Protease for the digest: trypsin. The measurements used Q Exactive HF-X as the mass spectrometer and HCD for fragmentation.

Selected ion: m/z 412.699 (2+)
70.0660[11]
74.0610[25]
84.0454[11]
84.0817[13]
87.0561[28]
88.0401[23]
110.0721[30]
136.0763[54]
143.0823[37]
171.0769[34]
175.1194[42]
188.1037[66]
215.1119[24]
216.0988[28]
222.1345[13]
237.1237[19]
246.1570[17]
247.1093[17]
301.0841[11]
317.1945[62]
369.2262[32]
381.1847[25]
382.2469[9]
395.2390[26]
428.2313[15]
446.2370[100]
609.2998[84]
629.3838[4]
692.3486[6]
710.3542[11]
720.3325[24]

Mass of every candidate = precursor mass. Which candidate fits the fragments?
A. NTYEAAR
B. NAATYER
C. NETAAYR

A, peptide NTYEAAR. Match counts for b and y ions: 7 for A, 2 for B and 2 for C.

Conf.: near certain
Peaks accounted for:
* 446.2370 = y4
* 609.2998 = y5
* 188.1037 = a2
* 317.1945 = y3
* 136.0763 = imm Y
* 175.1194 = y1
* 143.0823 = int. AA
* 87.0561 = a1
* 216.0988 = b2
* 74.0610 = imm T
* 215.1119 = y4-NH3(2+)
* 246.1570 = y2
* 428.2313 = y4-H2O
* 84.0454 = imm E-H2O
* 710.3542 = y6